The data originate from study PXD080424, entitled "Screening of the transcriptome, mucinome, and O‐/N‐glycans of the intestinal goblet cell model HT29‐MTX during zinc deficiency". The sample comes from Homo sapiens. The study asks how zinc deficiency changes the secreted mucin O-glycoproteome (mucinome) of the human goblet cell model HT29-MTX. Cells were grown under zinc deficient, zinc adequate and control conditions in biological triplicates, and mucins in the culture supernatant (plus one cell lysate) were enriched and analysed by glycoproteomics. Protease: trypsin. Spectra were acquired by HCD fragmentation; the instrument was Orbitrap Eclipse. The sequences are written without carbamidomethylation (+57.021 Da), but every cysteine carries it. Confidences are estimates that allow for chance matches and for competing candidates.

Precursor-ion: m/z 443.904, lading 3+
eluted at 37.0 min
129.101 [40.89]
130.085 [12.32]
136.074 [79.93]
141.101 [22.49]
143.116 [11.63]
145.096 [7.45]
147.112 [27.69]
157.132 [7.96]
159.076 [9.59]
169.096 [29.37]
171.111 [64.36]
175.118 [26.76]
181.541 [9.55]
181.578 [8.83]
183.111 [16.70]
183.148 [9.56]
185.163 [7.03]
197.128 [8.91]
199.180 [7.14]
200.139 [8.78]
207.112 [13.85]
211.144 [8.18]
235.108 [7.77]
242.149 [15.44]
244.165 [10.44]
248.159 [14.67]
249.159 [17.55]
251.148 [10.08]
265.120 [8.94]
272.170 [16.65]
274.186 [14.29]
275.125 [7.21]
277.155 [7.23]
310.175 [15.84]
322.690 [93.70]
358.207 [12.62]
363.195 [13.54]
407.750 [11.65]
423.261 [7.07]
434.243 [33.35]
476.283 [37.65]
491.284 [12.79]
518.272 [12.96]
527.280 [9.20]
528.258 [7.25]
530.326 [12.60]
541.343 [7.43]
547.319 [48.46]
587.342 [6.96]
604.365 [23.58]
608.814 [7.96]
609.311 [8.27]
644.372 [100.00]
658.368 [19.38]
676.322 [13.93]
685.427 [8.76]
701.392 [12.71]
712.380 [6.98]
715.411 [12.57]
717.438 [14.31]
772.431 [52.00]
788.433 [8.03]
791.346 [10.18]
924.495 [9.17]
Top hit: IYEGAYHVLHK [almost certain]
Mods: none
Theoretical neutral mass: 1328.6877 Da
Share of listed intensity explained: 22%
Backbone bonds with an ion: 5 of 10
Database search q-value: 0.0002
Protein's organism: Homo sapiens
Precursor neutral mass: 1328.690 Da
Stretches of unproven order: A5-H10
Peak annotations: 136.074 imm Y, 129.101 y1-H2O, 434.243 y7 2+, 147.112 y1, 249.159 a2, 518.272 y9-H2O 2+, 130.085 y1-NH3, 527.280 y9 2+, 924.495 y8, 609.311 y10 2+ iso1, 608.814 y10 2+, 277.155 b2
Apparently also in the isolation window: LGAPALTSR, charge 2, m/z 443.26; its peaks: 171.111 b2, 175.118 y1, 242.149 b3, 476.283 y4, 547.319 y5, 644.372 y6, 715.411 y7, 772.431 y8